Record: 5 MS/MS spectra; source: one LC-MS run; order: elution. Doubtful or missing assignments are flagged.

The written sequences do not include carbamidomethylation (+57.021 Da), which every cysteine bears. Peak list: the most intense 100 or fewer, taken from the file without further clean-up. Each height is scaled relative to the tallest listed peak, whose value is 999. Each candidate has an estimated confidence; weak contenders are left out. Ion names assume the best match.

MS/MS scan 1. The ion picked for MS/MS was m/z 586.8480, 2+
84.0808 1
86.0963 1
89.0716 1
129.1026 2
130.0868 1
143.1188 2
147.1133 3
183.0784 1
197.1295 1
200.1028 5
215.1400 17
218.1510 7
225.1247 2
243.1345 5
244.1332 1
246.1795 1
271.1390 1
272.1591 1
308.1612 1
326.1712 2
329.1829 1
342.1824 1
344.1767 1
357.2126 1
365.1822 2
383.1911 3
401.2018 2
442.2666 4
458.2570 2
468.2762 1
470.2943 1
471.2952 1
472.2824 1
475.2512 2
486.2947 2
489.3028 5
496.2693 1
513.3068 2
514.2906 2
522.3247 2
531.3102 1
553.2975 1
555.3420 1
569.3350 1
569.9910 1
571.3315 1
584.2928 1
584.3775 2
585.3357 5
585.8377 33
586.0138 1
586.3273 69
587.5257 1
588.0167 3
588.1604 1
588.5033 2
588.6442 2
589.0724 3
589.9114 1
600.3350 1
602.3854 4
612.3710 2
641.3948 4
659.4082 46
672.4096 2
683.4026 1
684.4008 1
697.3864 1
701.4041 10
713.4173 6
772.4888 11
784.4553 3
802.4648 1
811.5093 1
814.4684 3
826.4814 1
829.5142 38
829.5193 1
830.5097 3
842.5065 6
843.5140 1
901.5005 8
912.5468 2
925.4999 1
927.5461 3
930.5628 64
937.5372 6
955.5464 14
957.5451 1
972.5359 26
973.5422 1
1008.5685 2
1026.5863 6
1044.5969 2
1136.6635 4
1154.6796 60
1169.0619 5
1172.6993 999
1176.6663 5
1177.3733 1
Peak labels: y1 +K at 147.1133 | y2 +A at 218.1510 | y7 at 772.4888 | b4 at 401.2018 | b6 +KA at 600.3350 | b7 +L at 713.4173 | b7++ at 357.2126 | b9 +LE at 955.5464 | b10 +A at 1026.5863 | y1-H2O at 129.1026 | y1-NH3 at 130.0868 | y3-H2O at 329.1829 | y4-H2O at 442.2666 | y5-H2O at 555.3420 | b4-H2O at 383.1911 | b9-H2O at 937.5372 | b10-H2O at 1008.5685 | Imm-K-NH3 at 84.0808 | Imm-L/I at 86.0963
ID: ATLDKALLEAK
P(correct): 60%
Probable second peptide in the scan: DKLLTAAPDVK, 2+, precursor 585.84. Ions: y2 at 246.1795 | b4 at 470.2943 | y8 at 814.4684 | b9 at 925.4999 | y9 at 927.5461

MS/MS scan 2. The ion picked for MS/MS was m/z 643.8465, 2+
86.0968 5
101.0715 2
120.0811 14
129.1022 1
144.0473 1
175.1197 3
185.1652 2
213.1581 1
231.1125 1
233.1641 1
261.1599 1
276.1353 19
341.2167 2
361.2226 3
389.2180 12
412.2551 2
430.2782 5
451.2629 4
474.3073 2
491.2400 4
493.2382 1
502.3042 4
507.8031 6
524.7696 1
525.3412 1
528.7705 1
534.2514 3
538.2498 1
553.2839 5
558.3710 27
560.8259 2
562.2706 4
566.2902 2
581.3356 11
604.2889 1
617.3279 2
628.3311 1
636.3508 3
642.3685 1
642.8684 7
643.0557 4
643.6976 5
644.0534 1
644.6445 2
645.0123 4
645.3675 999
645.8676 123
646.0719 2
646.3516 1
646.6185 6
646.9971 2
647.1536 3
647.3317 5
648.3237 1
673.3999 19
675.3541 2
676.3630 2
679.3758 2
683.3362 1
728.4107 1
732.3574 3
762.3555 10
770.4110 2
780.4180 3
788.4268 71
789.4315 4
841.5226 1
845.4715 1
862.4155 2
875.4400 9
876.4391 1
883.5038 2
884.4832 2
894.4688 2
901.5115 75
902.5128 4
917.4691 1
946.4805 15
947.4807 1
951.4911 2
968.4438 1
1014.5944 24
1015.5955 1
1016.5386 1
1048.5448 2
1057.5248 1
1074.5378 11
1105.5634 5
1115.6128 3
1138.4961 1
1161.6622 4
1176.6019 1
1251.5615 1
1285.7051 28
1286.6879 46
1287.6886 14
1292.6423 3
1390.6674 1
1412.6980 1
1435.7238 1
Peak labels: y1 +R at 175.1197 | y4 +CAQ at 534.2514 | y5 +L at 647.3317 | y6 +D at 762.3555 | y7 +L at 875.4400 | y8 +A at 946.4805 | y9 +Q at 1074.5378 | b2 +IV at 213.1581 | b3 +Q at 341.2167 | b4 +A at 412.2551 | b5 +L at 525.3412 | y9-NH3 at 1057.5248 | y9-H2O++ at 528.7705 | a2 at 185.1652 | precursor at 1286.6879 | Imm-L/I at 86.0968 | Imm-Q at 101.0715 | y7 isotope at 876.4391 | y8 isotope at 947.4807 | precursor isotope at 1287.6886
ID: IVQALDLCAQR
P(correct): 90%
PTMs: only the fixed ones; Formula: C54H95N17O17S; Cleavages seen: 7 of 10

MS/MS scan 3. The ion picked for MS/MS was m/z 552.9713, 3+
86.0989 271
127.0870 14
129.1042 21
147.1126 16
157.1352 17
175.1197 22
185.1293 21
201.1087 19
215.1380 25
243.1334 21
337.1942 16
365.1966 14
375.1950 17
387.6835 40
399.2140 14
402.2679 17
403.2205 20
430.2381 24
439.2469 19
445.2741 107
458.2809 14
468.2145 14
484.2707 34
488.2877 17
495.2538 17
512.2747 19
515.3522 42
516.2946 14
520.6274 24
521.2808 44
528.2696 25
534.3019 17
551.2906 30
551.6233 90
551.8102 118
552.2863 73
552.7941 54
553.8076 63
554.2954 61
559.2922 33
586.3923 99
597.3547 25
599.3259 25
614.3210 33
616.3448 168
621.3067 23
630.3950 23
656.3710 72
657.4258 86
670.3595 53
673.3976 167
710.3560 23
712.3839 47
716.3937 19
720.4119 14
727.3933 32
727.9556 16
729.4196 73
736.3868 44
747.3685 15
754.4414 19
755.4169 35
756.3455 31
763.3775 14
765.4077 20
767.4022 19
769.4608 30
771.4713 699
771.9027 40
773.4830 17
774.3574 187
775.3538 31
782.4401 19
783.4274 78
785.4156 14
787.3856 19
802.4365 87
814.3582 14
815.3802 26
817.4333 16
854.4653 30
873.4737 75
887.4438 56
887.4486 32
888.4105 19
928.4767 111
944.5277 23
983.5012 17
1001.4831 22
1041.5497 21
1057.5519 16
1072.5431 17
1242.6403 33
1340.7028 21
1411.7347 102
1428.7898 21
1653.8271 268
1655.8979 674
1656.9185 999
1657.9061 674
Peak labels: y1 +R at 175.1197 | y3 +AE at 375.1950 | y4 +L at 488.2877 | y6 +GA at 616.3448 | y7 +I at 729.4196 | y13 at 1428.7898 | b7 at 815.3802 | b8 +L at 928.4767 | b9 +I at 1041.5497 | b9++ at 521.2808 | y6-NH3 at 599.3259 | y13-NH3 at 1411.7347 | b9-H2O++ at 512.2747 | Imm-L/I at 86.0989
ID: IDETREALIGALAER
P(correct): 50%
Alternatives: IDETREALLGALAER (50%)

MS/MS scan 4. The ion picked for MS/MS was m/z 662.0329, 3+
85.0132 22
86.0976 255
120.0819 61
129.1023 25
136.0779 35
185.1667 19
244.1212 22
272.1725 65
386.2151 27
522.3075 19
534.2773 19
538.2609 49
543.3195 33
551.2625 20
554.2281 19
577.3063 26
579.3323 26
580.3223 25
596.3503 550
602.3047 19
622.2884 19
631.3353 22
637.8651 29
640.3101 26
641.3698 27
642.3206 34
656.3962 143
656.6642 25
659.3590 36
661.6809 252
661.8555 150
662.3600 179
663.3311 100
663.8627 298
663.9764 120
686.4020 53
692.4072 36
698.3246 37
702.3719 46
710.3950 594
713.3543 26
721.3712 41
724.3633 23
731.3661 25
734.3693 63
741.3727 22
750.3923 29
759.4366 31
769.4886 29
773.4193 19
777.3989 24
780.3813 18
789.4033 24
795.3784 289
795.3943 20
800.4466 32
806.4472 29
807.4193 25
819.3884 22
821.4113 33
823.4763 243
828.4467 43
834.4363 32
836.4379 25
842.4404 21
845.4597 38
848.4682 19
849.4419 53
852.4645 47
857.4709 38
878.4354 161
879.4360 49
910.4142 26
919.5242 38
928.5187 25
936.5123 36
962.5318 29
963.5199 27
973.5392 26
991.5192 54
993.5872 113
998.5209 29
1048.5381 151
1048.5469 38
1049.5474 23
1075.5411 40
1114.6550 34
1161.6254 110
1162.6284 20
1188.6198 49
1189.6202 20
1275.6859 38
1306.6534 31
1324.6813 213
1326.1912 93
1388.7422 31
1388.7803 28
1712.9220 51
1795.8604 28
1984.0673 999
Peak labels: y2 +PR at 272.1725 | y3 +N at 386.2151 | y5 +PI at 596.3503 | y6 +N at 710.3950 | y7 +L at 823.4763 | y9 +GL at 993.5872 | b9 at 821.4113 | b10 +G at 878.4354 | b11 +I at 991.5192 | b12 +G at 1048.5381 | b13 +L at 1161.6254 | b14++ +L at 637.8651 | b15 +N at 1388.7422 | b18 +PIN at 1712.9220 | y5-NH3 at 579.3323 | y7-NH3 at 806.4472 | y8-NH3 at 919.5242 | b18-NH3++ at 848.4682 | a11 at 963.5199 | Imm-L/I at 86.0976 | Imm-F at 120.0819 | b10 isotope at 879.4360 | b12 isotope at 1049.5474 | b13 isotope at 1162.6284
ID: TGSGKTAAFGIGLLNPINPR
P(correct): 90%
PTMs: none; Formula: C88H146N26O26; Cleavages seen: 9 of 19
Probable second peptide in the scan: VGTAFQKVDEIPFDFNR, 3+, precursor 661.67. Ions: y5 at 698.3246 | y6 at 795.3784 | b10 at 1075.5411 | b11 at 1188.6198

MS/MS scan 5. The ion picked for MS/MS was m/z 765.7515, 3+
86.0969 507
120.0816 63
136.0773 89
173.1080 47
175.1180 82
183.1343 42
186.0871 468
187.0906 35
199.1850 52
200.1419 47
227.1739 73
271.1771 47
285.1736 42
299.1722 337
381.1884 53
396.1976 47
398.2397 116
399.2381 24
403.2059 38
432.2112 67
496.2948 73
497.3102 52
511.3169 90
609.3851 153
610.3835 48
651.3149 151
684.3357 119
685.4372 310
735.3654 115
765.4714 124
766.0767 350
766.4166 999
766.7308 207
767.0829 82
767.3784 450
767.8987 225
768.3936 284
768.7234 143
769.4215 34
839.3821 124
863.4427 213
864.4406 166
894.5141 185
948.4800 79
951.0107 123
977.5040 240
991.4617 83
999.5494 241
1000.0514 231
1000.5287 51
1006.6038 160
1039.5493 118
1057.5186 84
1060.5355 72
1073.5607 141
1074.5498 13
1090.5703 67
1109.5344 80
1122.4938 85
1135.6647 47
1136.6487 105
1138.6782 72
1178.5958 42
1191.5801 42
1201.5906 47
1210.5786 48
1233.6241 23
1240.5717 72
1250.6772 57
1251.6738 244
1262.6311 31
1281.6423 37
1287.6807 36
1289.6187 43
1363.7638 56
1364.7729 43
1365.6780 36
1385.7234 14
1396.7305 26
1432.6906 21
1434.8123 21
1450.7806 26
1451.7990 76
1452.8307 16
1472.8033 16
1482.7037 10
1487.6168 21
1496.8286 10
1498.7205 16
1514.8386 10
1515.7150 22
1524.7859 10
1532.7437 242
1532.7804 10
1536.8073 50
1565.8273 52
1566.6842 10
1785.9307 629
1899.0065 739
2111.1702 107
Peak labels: y1 +R at 175.1180 | y4 +AHI at 496.2948 | y5 +L at 609.3851 | y9 at 1006.6038 | y10 +E at 1135.6647 | y11 +D at 1250.6772 | y12 +L at 1363.7638 | y13 +S at 1450.7806 | b2 +GQ at 186.0871 | b3 +L at 299.1722 | b4 +V at 398.2397 | b5 +I at 511.3169 | b12 at 1289.6187 | a3 at 271.1771 | Imm-L/I at 86.0969 | Imm-Y at 136.0773 | b2 isotope at 187.0906 | y5 isotope at 610.3835 | y12 isotope at 1364.7729
ID: GQLVIGYNSLDELQGVLAHIR
P(correct): 99%
PTMs: none; Formula: C102H167N29O31; Cleavages seen: 12 of 20

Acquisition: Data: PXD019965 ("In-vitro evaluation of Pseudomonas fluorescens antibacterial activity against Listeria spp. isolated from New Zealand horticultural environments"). The specimen is from Pseudomonas fluorescens. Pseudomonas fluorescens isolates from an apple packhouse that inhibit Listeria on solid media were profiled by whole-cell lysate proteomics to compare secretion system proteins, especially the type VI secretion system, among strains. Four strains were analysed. Sample conditions: material: cells; medium: BHI broth; time: 24 h growth; extract: whole-cell lysate, tryptic digest. Protease for the digest: trypsin. These spectra were measured on TripleTOF 6600.